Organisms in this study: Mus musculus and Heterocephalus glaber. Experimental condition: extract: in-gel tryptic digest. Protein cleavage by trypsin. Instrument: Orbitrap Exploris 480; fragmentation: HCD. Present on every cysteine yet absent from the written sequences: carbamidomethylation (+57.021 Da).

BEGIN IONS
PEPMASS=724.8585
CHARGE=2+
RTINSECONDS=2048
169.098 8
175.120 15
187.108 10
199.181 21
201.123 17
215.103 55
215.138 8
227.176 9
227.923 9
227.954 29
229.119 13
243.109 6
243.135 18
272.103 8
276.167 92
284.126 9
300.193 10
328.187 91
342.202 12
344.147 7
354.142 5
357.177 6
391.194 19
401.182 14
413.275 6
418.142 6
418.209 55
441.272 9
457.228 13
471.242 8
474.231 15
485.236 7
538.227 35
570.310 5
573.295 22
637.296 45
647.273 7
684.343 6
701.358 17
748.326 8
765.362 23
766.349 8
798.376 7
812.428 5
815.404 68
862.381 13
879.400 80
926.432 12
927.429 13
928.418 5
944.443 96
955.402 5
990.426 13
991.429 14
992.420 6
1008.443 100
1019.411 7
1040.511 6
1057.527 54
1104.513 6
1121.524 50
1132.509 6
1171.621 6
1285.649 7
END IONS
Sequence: VDILENQVM(+15.99)DTR [very high]
Modified residues: oxidation on M9 | Mass error: +3.3 ppm | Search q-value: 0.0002 | Protein match: Glutathione S-transferase (LOC101705794, A0AAX6PK27) | Position in protein: 99-110 | Precursor neutral mass: 1447.702 Da
Annotation: 175.120 y(1), 187.108 a(2), 199.181 int(IL-CO), 201.123 int(DI-CO), 215.103 b(2), 215.138 int(LE-CO), 227.176 int(IL), 229.119 int(DI), 243.109 int(NQ), 243.135 int(LE), 276.167 y(2), 300.193 a(3), 328.187 b(3), 342.202 int(DIL), 357.177 int(LEN), 391.194 y(3), 413.275 a(4), 441.272 b(4), 471.242 int(DILE), 474.231 y(4)-CH4SO, 485.236 int(LENQ), 538.227 y(4), 570.310 b(5), 637.296 y(5), 701.358 y(6)-CH4SO, 748.326 y(6)-NH3, 765.362 y(6), 815.404 y(7)-CH4SO, 862.381 y(7)-NH3, 879.400 y(7), 944.443 y(8)-CH4SO, 990.426 y(8)-H2O, 991.429 y(8)-H2O 13C, 1008.443 y(8), 1040.511 b(9)-H2O, 1057.527 y(9)-CH4SO, 1104.513 y(9)-NH3, 1121.524 y(9)